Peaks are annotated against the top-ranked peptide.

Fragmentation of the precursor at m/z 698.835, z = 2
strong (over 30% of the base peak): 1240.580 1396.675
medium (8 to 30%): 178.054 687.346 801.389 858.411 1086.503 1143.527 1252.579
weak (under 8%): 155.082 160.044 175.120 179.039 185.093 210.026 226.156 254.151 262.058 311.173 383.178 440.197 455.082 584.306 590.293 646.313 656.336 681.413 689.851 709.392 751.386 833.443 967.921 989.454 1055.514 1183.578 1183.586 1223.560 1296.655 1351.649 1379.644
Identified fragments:
y1 +R	175.12
y6	590.29
y8 +PN	801.39
y9 +G	858.41
y10 +M	989.45
y11 +P	1086.50
y12 +G	1143.53
y13 +P	1240.58
b2 +[Carbamidomethyl]-VP	254.15
b3 +G	311.17
y13-NH3	1223.56
a2	226.16
precursor	1396.68
internal PG	155.08
internal PS	185.09
internal PGPM	383.18
internal PGPMG	440.20
Possible peptides:
1. [Carbamidomethyl]-VPGPMGPNSGPSSR - highly likely
PTMs: carbamidomethylation on the N-terminus | Elemental formula: C57H93N19O20S | Monoisotopic mass: 1395.6565 Da | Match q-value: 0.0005 | Protein match: Decreased expression in renal and prostate cancer protein (DERPC, P0CG12) | Position in protein: 309-322 | Residues the ladder does not order: P7-N8, S9-S13

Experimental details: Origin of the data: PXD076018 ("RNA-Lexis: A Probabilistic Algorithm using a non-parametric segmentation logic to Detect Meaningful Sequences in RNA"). Organism: Homo sapiens. Proteins were digested with trypsin. Data acquired on Orbitrap Exploris 480. Peaks come from MaxQuant's processed lists, in which most multiply charged fragments are given as 1+.